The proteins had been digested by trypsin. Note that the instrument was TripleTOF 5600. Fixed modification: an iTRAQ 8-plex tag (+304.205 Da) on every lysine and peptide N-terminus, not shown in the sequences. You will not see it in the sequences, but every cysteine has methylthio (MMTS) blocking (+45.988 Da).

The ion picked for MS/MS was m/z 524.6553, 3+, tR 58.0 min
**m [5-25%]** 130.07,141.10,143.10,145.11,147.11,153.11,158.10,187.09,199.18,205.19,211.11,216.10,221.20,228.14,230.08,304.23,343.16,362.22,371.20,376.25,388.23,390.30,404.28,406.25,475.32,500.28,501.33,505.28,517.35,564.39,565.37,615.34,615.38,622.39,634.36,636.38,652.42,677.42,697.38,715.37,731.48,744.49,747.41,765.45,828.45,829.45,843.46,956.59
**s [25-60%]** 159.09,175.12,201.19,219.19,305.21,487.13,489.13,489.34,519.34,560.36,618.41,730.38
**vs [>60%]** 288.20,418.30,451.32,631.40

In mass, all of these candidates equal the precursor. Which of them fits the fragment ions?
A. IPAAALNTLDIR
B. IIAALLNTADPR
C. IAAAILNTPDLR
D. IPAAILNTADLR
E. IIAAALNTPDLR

Chosen: C (IAAAILNTPDLR). Matched fragment ions of the b and y series: 3 for A, 2 for B, 10 for C, 3 for D and 7 for E.

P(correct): 0.90
Peaks accounted for: [(175.12, "y1"), (288.20, "y2"), (500.28, "y4"), (715.37, "y6"), (828.45, "y7"), (418.30, "b1"), (489.34, "b2"), (560.36, "b3"), (631.40, "b4"), (744.49, "b5"), (390.30, "a1"), (305.21, "cleaved tag")]